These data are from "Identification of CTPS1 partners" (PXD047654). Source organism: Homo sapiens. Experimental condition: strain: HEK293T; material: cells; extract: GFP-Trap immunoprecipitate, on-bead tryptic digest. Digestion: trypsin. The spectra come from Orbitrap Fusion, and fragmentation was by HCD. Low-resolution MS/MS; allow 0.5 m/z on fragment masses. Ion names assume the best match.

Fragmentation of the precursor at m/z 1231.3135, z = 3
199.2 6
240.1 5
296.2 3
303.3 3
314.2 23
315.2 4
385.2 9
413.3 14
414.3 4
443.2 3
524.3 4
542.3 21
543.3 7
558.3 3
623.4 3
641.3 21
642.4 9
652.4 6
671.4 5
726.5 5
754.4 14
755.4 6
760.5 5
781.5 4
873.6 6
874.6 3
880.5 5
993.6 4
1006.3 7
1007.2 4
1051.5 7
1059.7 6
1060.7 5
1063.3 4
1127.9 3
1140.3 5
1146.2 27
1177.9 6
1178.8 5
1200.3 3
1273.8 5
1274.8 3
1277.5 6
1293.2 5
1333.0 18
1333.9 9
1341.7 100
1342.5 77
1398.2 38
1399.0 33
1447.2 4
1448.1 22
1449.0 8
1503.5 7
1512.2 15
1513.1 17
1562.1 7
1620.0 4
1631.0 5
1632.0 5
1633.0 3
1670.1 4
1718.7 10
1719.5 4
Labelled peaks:
ion	m/z
y2	303.3
y6	760.5
y7	873.6
y8	1059.7
y10	1273.8
y16^2+	1006.3
y22^2+	1341.7
y23^2+	1398.2
y24^2+	1447.2
y25^2+	1512.2
y5-H2O	641.3
b3-H2O	240.1
b7-H2O	652.4
b8-H2O	781.5
b10-H2O	993.6
y5-H2O iso1	642.4
y7 iso1	874.6
y8 iso1	1060.7
y10 iso1	1274.8
Proposed sequence: GSIPTDVEVLPTETEIHNEPFLTLWLTQVERK (0.90)
Molecular formula: C167H263N41O53
Monoisotopic mass: 3690.9145 Da
Share of listed intensity explained: 36%
Bonds covered: 10 of 31
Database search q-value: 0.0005
Species: Homo sapiens
Measured neutral mass: 3690.919 Da